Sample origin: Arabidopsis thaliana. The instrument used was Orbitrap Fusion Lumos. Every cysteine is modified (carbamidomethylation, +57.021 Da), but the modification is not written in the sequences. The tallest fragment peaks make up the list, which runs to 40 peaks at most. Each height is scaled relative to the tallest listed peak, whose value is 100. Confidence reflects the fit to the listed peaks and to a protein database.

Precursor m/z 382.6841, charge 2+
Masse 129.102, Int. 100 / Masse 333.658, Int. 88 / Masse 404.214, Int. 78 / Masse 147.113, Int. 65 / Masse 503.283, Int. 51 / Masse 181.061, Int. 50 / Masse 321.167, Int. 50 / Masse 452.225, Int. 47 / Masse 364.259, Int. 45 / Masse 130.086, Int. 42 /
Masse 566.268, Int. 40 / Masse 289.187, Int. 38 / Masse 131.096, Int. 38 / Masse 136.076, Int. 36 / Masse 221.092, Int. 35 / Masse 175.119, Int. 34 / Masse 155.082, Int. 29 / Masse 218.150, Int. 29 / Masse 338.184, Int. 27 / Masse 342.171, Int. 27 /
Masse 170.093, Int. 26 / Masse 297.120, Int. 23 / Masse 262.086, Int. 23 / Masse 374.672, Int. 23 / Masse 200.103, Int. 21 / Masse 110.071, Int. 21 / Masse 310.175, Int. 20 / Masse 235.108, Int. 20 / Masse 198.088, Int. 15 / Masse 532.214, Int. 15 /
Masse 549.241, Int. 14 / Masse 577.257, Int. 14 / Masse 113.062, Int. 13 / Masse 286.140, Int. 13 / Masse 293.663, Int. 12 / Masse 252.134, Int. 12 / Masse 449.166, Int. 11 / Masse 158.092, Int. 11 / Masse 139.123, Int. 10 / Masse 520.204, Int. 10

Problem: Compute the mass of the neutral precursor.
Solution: 763.354 Da, which is the difference m/z − 1.00728 multiplied by 2.

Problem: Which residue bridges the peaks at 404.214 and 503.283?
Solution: Observed difference: 99.069. Matching residue: valine (V). Residue mass: 99.068.

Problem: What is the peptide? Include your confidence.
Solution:
#1 NM[+15.9949]VDAAK (high, 99%)

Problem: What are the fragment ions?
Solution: 147.113 (y1), 218.150 (y2), 289.187 (y3), 404.214 (y4), 503.283 (y5), 262.086 (b2), 129.102 (y1-H2O), 130.086 (y1-NH3), 198.088 (b2-CH4SO), 286.140 (int. VDA)

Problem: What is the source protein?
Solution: 5-methyltetrahydropteroyltriglutamate--homocysteine methyltransferase 1 (MS1, O50008), residues 749 to 755.

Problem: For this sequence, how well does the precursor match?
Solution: Against the calculated m/z of 382.6840, the error is +0.3 ppm.